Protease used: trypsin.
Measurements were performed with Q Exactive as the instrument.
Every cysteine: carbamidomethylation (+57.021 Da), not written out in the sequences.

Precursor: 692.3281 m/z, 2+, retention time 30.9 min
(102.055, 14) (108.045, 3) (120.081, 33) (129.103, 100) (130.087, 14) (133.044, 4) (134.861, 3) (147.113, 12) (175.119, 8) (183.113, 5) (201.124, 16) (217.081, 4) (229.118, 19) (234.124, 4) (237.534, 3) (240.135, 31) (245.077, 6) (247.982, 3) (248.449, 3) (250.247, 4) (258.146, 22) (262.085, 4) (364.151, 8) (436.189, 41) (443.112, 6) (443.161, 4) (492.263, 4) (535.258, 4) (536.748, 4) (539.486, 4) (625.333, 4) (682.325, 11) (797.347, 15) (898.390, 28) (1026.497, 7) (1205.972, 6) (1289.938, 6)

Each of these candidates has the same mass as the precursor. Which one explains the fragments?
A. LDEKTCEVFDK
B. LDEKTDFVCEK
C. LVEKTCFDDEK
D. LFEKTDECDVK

B, sequence LDEKTDFVCEK. b and y ions matched: 5 for A, 8 for B, 1 for C and 1 for D.

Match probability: 0.99
Interpreted peaks: 102.055 is imm. E | 120.081 is imm. F | 129.103 is y1-H2O | 130.087 is y1-NH3 | 133.044 is imm. C(cam) | 147.113 is y1 | 201.124 is a2 | 217.081 is internal TD | 229.118 is b2 | 245.077 is internal DE | 258.146 is y2-H2O | 364.151 is internal TDF | 436.189 is y3 | 535.258 is y4 | 682.325 is y5 | 797.347 is y6 | 898.390 is y7 | 1026.497 is y8